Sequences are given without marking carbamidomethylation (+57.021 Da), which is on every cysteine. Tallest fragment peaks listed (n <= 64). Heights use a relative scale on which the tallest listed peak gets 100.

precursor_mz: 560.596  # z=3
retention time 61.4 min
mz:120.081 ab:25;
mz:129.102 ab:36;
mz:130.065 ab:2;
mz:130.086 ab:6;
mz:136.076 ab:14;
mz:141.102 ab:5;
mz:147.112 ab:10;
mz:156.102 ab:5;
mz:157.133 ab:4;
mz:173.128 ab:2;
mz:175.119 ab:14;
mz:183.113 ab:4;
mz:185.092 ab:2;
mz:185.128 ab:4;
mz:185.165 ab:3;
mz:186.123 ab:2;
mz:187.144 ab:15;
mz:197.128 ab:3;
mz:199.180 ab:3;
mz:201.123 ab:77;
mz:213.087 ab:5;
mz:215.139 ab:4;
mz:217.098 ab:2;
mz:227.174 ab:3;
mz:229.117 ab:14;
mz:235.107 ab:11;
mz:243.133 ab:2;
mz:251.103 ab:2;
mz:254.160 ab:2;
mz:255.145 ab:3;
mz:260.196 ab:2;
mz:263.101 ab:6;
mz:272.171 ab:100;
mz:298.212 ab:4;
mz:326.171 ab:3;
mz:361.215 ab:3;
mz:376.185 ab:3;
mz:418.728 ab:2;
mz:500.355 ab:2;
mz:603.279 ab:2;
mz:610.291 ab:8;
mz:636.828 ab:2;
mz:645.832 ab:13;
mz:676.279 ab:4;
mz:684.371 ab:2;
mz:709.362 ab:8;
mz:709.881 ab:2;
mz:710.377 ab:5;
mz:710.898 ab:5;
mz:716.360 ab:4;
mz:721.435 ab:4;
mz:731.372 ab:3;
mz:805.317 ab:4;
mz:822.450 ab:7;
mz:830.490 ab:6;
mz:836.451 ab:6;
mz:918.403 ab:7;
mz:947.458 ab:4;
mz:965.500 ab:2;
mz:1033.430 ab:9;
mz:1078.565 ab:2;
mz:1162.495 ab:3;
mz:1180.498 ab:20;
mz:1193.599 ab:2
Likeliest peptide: DIFDLEDTSEKDPR (confidence 0.90)
PTMs: none; Calculated monoisotopic mass: 1678.7686 Da; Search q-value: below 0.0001; Protein match: Succinate--CoA ligase [GDP-forming] subunit beta, mitochondrial (100123453, A0A7M7QLG8); Protein positions: 266-279; Species: Nasonia vitripennis; Observed mass: 1678.766 Da
Peak annotations: y1 (175.119), y2 (272.171), y6 (731.372), b2 (229.117), b3 (376.185), y2-H2O (254.160), y2-NH3 (255.145), a2 (201.123), int DP-CO (185.092), int DP (213.087), int LE-CO (215.139), int FD-CO (235.107), int LE (243.133), int FD (263.101), imm F (120.081)

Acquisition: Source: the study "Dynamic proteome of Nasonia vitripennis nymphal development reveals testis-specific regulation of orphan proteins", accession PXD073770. The specimen is from Nasonia vitripennis. enzyme=trypsin. Mass spectrometer used: Q Exactive HF.